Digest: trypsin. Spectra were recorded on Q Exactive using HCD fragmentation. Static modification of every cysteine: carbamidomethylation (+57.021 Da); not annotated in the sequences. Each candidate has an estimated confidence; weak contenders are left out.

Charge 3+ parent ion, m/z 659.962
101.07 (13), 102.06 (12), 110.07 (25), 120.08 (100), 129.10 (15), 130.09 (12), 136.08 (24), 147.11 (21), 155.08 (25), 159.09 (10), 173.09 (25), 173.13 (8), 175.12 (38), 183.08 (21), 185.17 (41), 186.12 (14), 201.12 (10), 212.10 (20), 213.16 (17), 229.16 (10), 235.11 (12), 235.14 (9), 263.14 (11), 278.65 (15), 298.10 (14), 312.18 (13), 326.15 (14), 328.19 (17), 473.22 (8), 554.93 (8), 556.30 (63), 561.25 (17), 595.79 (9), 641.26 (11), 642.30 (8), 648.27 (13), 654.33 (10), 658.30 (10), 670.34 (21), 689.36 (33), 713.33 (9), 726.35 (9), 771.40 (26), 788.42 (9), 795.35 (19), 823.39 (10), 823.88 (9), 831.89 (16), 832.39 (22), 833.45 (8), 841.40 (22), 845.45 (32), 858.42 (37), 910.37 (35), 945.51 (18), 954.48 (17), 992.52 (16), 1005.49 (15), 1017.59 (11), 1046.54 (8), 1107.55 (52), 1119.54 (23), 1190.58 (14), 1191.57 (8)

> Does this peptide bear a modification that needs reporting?
The answer is no.

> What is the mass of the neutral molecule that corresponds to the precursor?
Neutral mass = 3 × (m/z − 1.00728) = 1976.864 Da.

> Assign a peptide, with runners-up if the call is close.
EADPNNFANFSTNPFHR
Estimated probability: 0.90

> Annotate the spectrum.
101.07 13 unassigned
102.06 12 a1
110.07 25 immonium H
120.08 100 immonium F
129.10 15 unassigned
130.09 12 unassigned
136.08 24 unassigned
147.11 21 unassigned
155.08 25 unassigned
159.09 10 unassigned
173.09 25 a2
173.13 8 unassigned
175.12 38 y1
183.08 21 b2-H2O
185.17 41 unassigned
186.12 14 unassigned
201.12 10 unassigned
212.10 20 int(PN)
213.16 17 unassigned
229.16 10 unassigned
235.11 12 int(FS)
235.14 9 unassigned
263.14 11 unassigned
278.65 15 y4^2
298.10 14 b3-H2O
312.18 13 y2
326.15 14 int(PNN)
328.19 17 unassigned
473.22 8 int(PNNF)
554.93 8 y14^3
556.30 63 y4
561.25 17 unassigned
595.79 9 y10^2
641.26 11 unassigned
642.30 8 unassigned
648.27 13 unassigned
654.33 10 unassigned
658.30 10 int(PNNFAN)
670.34 21 y5
689.36 33 unassigned
713.33 9 unassigned
726.35 9 y12^2
771.40 26 y6
788.42 9 unassigned
795.35 19 unassigned
823.39 10 unassigned
823.88 9 unassigned
831.89 16 y14^2
832.39 22 y14^2+i
833.45 8 unassigned
841.40 22 y7-NH3
845.45 32 unassigned
858.42 37 y7
910.37 35 unassigned
945.51 18 unassigned
954.48 17 unassigned
992.52 16 unassigned
1005.49 15 y8
1017.59 11 unassigned
1046.54 8 unassigned
1107.55 52 unassigned
1119.54 23 y9
1190.58 14 y10
1191.57 8 unassigned